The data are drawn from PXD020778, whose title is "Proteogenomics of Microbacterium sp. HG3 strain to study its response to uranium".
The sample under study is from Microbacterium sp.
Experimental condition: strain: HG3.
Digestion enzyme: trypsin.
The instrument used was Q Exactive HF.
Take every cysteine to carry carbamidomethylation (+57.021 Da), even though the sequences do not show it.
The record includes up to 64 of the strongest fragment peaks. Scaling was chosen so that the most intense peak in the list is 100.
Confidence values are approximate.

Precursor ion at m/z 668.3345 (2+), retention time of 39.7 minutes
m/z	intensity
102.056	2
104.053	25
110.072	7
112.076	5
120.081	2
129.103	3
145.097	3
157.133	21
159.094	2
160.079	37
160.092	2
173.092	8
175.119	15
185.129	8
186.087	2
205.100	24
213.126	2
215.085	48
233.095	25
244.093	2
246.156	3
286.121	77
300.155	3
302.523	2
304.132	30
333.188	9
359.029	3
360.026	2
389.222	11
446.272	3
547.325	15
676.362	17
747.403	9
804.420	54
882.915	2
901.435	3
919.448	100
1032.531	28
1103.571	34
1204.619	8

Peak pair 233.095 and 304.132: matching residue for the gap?
Taking the difference yields 71.037, in agreement with alanine (A), residue mass 71.037.

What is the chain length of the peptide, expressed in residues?
Length: 13 residues.

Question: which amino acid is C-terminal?
Arginine, written R.

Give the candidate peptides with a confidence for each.
MTAIDGAETISAR
Confidence: very strong
Not ruled out: none found

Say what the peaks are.
y1 +R = 175.119 | y2 +A = 246.156 | y3 +S = 333.188 | y4 +I = 446.272 | y5 +T = 547.325 | y6 +E = 676.362 | y7 +A = 747.403 | y8 +G = 804.420 | y9 +D = 919.448 | y10 +I = 1032.531 | y11 +A = 1103.571 | y12 +T = 1204.619 | b2 +MT = 233.095 | b3 +A = 304.132 | y9-H2O = 901.435 | b2-H2O = 215.085 | b3-H2O = 286.121 | a2 = 205.100 | int. TA-CO = 145.097 | int. AI-CO = 157.133 | int. TA = 173.092 | int. AI = 185.129 | int. DGA = 244.093 | int. AID = 300.155 | immonium E = 102.056 | immonium M = 104.053

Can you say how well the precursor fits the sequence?
A theoretical m/z of 668.3323 puts the error at +3.3 ppm.

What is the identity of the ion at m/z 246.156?
The identity of the m/z 246.156 peak is y2: the last 2 residues (AR), charge 1+.

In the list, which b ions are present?
b2 and b3.

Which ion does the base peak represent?
m/z 919.448 is y9: the last 9 residues (DGAETISAR), charge 1+.